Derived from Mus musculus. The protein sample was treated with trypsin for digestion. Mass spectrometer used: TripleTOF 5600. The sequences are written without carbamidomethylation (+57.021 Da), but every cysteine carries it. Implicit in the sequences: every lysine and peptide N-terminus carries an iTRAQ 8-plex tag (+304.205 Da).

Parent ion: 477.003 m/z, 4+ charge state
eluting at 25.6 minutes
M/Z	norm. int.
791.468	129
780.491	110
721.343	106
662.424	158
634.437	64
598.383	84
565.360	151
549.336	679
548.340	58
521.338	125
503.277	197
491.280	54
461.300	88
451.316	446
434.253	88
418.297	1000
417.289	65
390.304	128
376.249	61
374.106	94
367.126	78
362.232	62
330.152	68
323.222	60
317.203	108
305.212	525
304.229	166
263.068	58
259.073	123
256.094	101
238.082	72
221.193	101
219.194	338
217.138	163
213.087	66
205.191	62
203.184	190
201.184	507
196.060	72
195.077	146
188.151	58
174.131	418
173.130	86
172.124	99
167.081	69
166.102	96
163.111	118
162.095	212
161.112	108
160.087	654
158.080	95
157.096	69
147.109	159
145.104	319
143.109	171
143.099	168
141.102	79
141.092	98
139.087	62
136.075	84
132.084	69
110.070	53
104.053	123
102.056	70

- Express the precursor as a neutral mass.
  The m/z less the proton mass (1.00728), all multiplied by 4, is 1903.983 Da.

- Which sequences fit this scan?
  - LMIEM[Oxidation]DGTENK: confident, 99%

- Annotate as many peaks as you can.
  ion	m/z
b1	418.297
b2	549.336
intact tag	305.212
y1	451.316
b3	662.424
y2	565.360
b4	791.468
a1	390.304
a2	521.338
immonium M	104.053
immonium E	102.056
a3	634.437
y2-NH3	548.340

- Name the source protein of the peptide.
  Alpha-enolase (Eno1, P17182), residues 93 to 103; it is shared, with other genes numbering 1.

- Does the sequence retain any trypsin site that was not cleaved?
  Missed sites: 0.

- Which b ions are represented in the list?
  b1, b2, b3 and b4.